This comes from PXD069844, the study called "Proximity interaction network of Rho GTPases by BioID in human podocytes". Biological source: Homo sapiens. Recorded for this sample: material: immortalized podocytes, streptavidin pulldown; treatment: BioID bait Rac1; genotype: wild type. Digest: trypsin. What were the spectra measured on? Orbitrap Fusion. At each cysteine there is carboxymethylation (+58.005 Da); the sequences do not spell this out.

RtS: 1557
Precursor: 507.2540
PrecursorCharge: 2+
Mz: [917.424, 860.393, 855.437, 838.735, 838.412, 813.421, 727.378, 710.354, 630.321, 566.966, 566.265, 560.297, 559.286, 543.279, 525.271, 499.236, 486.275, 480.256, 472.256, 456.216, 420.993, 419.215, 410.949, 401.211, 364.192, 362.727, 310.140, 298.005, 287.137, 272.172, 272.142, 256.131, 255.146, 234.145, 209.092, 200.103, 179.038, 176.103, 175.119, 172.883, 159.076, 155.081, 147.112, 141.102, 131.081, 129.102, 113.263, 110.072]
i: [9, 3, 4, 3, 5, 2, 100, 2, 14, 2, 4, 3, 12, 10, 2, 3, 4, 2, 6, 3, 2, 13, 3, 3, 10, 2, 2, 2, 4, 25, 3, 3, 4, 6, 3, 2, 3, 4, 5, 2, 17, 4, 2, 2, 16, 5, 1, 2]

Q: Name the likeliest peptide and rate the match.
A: SAQPASAEPR
How sure: 99%

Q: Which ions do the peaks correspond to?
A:
m/z 727.378: y7
m/z 272.172: y2
m/z 159.076: b2
m/z 131.081: a2
m/z 630.321: y6
m/z 419.215: y8-H2O++
m/z 559.286: y5
m/z 364.192: y7++
m/z 472.256: y4
m/z 175.119: y1
m/z 838.412: y8-NH3
m/z 255.146: y2-NH3
m/z 287.137: b3
m/z 855.437: y8
m/z 256.131: internal PAS
m/z 401.211: y3
m/z 200.103: internal AQ
m/z 710.354: y7-NH3

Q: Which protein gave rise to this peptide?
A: Talin-1 (TLN1, Q9Y490), residues 625 to 634.